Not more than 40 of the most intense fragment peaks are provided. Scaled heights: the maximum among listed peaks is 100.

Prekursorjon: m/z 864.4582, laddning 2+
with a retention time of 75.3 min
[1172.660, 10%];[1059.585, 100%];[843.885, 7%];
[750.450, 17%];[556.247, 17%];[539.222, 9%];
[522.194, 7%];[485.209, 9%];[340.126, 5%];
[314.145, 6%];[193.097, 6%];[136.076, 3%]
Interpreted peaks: y(6) = 750.450, y(9) +PPD = 1059.585, y(10) +L = 1172.660, b(3) +(+57.02)-AAN = 314.145, b(5) +NG = 485.209, b(6) +A = 556.247, b(6)-17 = 539.222, immonium Y = 136.076
Proposed peptides:
#1 (+57.02)-AANNGALPPDLSYIVR (0.40)

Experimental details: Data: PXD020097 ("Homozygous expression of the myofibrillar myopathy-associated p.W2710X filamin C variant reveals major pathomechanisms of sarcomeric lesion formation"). The sample comes from Mus musculus. Digestion: trypsin. For these measurements the instrument was Q Exactive.